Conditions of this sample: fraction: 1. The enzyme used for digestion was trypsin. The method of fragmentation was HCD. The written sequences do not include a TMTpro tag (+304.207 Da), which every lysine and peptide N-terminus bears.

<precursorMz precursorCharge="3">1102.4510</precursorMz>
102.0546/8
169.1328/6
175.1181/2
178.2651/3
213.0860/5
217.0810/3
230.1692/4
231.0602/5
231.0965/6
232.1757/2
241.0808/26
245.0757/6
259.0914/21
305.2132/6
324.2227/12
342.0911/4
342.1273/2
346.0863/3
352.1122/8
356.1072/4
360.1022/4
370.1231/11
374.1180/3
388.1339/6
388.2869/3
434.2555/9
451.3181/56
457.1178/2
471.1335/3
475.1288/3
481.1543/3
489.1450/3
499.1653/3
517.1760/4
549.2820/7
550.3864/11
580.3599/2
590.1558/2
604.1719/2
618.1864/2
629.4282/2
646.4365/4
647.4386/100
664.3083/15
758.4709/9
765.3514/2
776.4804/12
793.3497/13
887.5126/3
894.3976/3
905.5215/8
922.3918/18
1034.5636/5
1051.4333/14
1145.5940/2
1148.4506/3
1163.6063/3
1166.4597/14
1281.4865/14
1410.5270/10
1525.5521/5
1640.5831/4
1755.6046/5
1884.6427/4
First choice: EDDEEEDDEDDDEEEEEEEPVK
Confidence in the match: 0.99
Other possibilities: n/a
Modified residues: only the fixed ones
Elemental formula: C120[13C]14H199N25[15N]4O67
Calculated mass: 3304.3407 Da
Error: -2.9 ppm
Bonds covered: 20 of 21
Neutral mass: 3304.331 Da
Termini: one end was not made by the enzyme
Residues whose order the peaks leave open: none
Explained peaks: imm(E) (102.0546), int(DE-CO) (217.0810), int(DD) (231.0602), int(EE-CO) (231.0965), int(EE-H2O) (241.0808), int(DE) (245.0757), int(EE) (259.0914), tag ion (305.2132), y3 2+ (324.2227), int(DDE-H2O) (342.0911), int(DDD) (346.0863), int(DEE-H2O) (356.1072), int(DDE) (360.1022), int(EEE-H2O) (370.1231), int(DEE) (374.1180), int(EEE) (388.1339), b1 (434.2555), y1 (451.3181), int(DDED) (475.1288), int(DDEE) (489.1450), int(EEEE) (517.1760), b2 (549.2820), y2 (550.3864), y3-H2O (629.4282), y3 (647.4386), b3 (664.3083), y4-H2O (758.4709), a4 (765.3514), y4 (776.4804), b4 (793.3497), y5-H2O (887.5126), a5 (894.3976), y5 (905.5215), b5 (922.3918), y6 (1034.5636), b6 (1051.4333), y7-H2O (1145.5940), b7-H2O (1148.4506), y7 (1163.6063), b7 (1166.4597), b8 (1281.4865), b9 (1410.5270), b10 (1525.5521), b11 (1640.5831), b12 (1755.6046), b13 (1884.6427)